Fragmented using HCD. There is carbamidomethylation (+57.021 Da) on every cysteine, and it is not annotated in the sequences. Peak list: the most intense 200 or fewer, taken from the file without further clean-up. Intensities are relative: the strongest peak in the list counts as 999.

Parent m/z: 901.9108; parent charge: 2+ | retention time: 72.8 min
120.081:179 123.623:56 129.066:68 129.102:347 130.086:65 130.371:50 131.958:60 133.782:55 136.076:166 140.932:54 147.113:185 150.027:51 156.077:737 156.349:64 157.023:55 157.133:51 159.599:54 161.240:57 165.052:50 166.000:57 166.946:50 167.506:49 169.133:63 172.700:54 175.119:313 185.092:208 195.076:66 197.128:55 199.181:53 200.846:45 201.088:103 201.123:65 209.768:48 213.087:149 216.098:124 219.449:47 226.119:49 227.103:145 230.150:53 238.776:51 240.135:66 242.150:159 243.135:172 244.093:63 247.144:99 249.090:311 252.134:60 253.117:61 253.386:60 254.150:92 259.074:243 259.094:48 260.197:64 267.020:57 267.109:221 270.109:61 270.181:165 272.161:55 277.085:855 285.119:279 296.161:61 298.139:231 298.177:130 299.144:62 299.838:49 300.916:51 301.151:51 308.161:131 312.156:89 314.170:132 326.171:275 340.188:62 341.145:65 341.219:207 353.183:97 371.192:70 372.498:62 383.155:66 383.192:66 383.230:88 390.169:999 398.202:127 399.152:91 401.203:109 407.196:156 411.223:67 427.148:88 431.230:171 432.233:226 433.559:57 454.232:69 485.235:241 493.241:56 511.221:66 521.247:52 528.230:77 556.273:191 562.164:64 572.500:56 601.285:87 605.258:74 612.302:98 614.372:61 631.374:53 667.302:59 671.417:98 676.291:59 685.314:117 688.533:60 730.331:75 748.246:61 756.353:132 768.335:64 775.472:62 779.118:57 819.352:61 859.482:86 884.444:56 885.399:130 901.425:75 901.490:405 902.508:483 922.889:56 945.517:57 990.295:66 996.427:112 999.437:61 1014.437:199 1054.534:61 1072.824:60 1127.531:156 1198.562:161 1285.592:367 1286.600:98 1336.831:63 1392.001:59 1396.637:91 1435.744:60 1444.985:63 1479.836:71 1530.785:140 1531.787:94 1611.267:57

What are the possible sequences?
M[Oxidation]ELQSALEEAEASLEH
Match confidence: 99%

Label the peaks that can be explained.
156.077 → y1+
201.088 → int(EA)
201.123 → int(SL)
213.087 → b2-CH4SO+
216.098 → int(QS)
242.150 → int(LQ)
243.135 → int(EL)
249.090 → a2+
254.150 → int(SAL-H2O)
259.074 → b2-H2O+
259.094 → int(EE)
267.109 → y2-H2O+
272.161 → int(SAL)
277.085 → b2+
285.119 → y2+
296.161 → int(ALE-H2O)
314.170 → int(ALE)
326.171 → b3-CH4SO+
353.183 → int(ELQ-H2O)
371.192 → int(ELQ)
390.169 → b3+
398.202 → y3+
401.203 → int(SALE)
454.232 → b4-CH4SO+
485.235 → y4+
556.273 → y5+
605.258 → b5+
612.302 → b6-CH4SO+
667.302 → y6-H2O+
676.291 → b6+
685.314 → y6+
756.353 → y7+
885.399 → y8+
996.427 → y9-H2O+
1014.437 → y9+
1127.531 → y10+
1198.562 → y11+
1285.592 → y12+
1286.600 → y12+ isotope
1396.637 → y13-NH3+

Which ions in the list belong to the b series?
b2, b3, b5 and b6.